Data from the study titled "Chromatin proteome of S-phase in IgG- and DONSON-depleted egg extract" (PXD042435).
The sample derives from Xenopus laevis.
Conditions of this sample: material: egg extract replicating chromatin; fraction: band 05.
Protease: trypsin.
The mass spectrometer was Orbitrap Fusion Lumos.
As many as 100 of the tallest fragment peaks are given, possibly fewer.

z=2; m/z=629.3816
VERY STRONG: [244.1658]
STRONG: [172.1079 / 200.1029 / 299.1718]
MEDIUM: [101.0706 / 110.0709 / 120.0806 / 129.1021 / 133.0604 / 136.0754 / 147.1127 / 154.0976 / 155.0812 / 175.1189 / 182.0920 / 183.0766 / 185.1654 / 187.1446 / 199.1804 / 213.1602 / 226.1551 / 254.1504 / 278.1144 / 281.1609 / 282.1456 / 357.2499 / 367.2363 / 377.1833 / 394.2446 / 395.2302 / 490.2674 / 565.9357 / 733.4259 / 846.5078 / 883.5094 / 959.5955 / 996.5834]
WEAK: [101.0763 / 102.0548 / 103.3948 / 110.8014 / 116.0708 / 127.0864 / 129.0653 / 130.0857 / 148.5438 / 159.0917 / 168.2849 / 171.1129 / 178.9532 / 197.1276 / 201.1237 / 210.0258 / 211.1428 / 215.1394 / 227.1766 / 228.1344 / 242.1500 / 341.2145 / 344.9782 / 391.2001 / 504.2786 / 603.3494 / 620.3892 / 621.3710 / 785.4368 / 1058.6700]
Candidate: QAVLLNYVLPK (0.99)
Error: -0.5 ppm
Cleavages seen: 7 of 10
Order not fixed by the main ion series: Q1-A2, N6-V8
Annotated peaks:
a1: 101.07
y1-H2O: 129.10
y1-NH3: 130.09
imm Y: 136.08
y1: 147.11
internal-AV: 171.11
a2: 172.11
b2-H2O: 182.09
b2-NH3: 183.08
internal-VL-CO: 185.17
internal-LL-CO: 199.18
b2: 200.10
internal-LP: 211.14
internal-VL: 213.16
y2-H2O: 226.16
internal-LL: 227.18
internal-LN: 228.13
y2: 244.17
internal-NY: 278.11
b3-H2O: 281.16
b3-NH3: 282.15
b3: 299.17
y3: 357.25
internal-NYV: 377.18
internal-LNY: 391.20
b4-H2O: 394.24
b4-NH3: 395.23
internal-LNYV: 490.27
internal-LLNY: 504.28
b6-H2O: 621.37
y6: 733.43
y7: 846.51
b8-H2O: 883.51
y8: 959.60
b9-H2O: 996.58
y9: 1058.67